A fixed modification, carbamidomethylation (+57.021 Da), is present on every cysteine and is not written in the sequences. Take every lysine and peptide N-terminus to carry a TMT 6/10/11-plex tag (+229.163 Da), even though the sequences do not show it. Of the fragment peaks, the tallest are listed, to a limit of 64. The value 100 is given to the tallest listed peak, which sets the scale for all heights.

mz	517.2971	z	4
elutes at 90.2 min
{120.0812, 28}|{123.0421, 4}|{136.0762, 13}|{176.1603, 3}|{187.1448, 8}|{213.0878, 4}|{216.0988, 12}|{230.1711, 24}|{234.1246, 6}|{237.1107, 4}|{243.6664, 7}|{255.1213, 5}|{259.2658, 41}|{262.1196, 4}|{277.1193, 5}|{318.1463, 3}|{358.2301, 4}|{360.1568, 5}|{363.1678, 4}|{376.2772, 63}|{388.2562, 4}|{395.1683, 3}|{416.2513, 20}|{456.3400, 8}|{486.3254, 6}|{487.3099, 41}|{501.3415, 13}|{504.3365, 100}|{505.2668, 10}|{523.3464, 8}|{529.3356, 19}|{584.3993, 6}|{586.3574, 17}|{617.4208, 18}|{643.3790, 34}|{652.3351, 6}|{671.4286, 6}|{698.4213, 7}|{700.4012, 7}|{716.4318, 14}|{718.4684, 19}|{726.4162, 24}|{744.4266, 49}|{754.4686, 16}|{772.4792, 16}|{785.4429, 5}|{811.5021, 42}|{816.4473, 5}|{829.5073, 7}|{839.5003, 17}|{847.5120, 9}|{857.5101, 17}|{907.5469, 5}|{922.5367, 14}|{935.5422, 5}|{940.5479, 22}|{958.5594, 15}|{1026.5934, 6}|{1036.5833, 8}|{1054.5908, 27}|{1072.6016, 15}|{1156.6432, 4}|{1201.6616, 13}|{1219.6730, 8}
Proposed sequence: WLGGTLTNFETIQK [99%]
Modified residues: only the fixed ones; Monoisotopic mass: 2065.1614 Da; Error: -1.0 ppm; Explained intensity: 70%; Cleavages seen: 13 of 13; Protein match: Small ribosomal subunit protein uS2 (rpsB, P21464); Position in protein: 96-109; Protein's organism: Bacillus subtilis; Residues the ladder does not order: none
What each peak is: 504.3365 = y2, 376.2772 = y1, 744.4266 = b5, 487.3099 = y2-NH3, 643.3790 = b4, 120.0812 = immonium F, 1054.5908 = b8-H2O, 726.4162 = b5-H2O, 230.1711 = whole tag, 940.5479 = b7-H2O, 416.2513 = b1, 718.4684 = y4, 529.3356 = b2, 617.4208 = y3, 586.3574 = b3, 839.5003 = b6-H2O, 857.5101 = b6, 958.5594 = b7, 1072.6016 = b8, 716.4318 = a5, 501.3415 = a2, 1201.6616 = b9-H2O, 216.0988 = internal TN, 847.5120 = y5, 1219.6730 = b9, 829.5073 = y5-H2O, 486.3254 = y2-H2O, 234.1246 = internal NF-CO, 277.1193 = internal FE, 388.2562 = a1, 363.1678 = internal TNF, 262.1196 = internal NF

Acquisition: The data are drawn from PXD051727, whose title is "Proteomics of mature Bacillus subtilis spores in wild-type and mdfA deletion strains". Sample origin: Bacillus subtilis PY79. Spores lysed in 8 M urea, reduced with TCEP, alkylated with chloroacetamide, digested with LysC and trypsin, C18 desalted, TMT10plex labelled, high-pH reversed-phase fractionated into 8 fractions; nano-UPLC C18 with Orbitrap Fusion Lumos HCD data-dependent acquisition. Conditions of this sample: strain: PY79; material: mature spores; extract: high pH reversed-phase peptide fraction; fraction: 7. For digestion, trypsin was used.